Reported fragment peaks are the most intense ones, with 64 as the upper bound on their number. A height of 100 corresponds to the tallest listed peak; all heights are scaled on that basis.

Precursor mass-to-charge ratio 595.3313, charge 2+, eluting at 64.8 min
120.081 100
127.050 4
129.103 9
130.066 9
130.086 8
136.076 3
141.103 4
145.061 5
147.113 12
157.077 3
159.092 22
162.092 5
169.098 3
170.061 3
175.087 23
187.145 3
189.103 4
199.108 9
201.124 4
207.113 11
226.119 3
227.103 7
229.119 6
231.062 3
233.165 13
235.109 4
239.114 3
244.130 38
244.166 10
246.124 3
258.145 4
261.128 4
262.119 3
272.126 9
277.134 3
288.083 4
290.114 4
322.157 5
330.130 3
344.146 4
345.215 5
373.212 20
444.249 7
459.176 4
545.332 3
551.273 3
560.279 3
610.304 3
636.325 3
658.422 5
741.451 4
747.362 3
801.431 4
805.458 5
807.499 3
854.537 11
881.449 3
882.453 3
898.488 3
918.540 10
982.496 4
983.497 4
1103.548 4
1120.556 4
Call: (cam)-DVLM(ox)ISLTPK
Assignment confidence: moderate
Close rivals: D(cam)VLM(ox)ISLTPK [very weak]
Explained peaks, assuming the first:
129.103,y(1)-H2O
130.086,y(1)-NH3
145.061,a(1)
147.113,y(1)
244.130,a(2)
244.166,y(2)
272.126,b(2)
345.215,y(3)
545.332,y(5)
658.422,y(6)
741.451,y(7)-CH4SO
805.458,y(7)
854.537,y(8)-CH4SO
918.540,y(8)

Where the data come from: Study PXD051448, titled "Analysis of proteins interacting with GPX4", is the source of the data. Sampled organism(s): Homo sapiens. Proteins were proteolysed with trypsin. MS/MS on LTQ Orbitrap, fragmentation by HCD.